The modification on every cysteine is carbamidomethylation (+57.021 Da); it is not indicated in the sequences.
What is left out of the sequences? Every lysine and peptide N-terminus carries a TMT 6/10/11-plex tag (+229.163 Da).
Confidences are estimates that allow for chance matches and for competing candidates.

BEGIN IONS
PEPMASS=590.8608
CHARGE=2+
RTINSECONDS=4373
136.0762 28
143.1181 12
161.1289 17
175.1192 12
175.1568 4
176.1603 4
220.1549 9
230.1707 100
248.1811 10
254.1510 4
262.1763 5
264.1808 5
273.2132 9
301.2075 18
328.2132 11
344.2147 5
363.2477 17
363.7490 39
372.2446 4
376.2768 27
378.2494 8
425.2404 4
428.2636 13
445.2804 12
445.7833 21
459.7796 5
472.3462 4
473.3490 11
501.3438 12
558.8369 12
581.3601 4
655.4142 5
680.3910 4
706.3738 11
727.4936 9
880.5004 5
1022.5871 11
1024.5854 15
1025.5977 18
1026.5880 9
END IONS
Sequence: AAGYNVK (60%); AAFQASK (35%)
Precursor neutral mass: 1179.707 Da
Ions assigned for the first candidate:
136.0762: imm Y
230.1707: whole tag
273.2132: a1
301.2075: b1
372.2446: b2
376.2768: y1
706.3738: b5
880.5004: y6

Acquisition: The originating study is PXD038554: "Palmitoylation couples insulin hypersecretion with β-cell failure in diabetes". Sample from Mus musculus. Sample details: material: pancreatic islets; extract: acyl-RAC palmitoylated protein enrichment. Digestion of the proteins employed trypsin. Spectrometer: Q Exactive HF.